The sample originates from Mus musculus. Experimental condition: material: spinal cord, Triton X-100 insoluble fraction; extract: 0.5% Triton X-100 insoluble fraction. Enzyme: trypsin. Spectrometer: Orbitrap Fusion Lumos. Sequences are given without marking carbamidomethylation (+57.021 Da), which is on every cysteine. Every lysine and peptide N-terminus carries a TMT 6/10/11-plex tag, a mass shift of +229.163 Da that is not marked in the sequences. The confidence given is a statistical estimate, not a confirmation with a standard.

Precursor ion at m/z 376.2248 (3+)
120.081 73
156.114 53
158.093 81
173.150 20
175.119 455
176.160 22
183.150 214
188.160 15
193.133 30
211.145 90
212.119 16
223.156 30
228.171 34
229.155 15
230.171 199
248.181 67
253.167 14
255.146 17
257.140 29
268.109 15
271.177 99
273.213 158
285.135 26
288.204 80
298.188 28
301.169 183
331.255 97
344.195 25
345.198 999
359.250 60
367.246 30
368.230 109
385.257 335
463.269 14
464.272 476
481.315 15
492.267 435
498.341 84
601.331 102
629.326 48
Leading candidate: DFHLPLR
Conf.: very high
Mods: only the fixed ones | Mass error: +2.5 ppm | Bonds covered: 6 of 6 | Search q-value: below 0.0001 | From protein: Carboxypeptidase M (Cpm, Q80V42) | Precursor neutral mass: 1125.653 Da | Order not shown by the fragments: none
Ions assigned:
120.08	imm F
158.09	y1-NH3
175.12	y1
183.15	internal LP-CO
193.13	y3^2
211.15	internal LP
230.17	whole tag
257.14	internal FH-CO
271.18	y2-NH3
285.14	internal FH
288.20	y2
345.20	b1
367.25	y3-H2O
368.23	y3-NH3
385.26	y3
464.27	a2
481.32	y4-NH3
492.27	b2
498.34	y4
601.33	a3
629.33	b3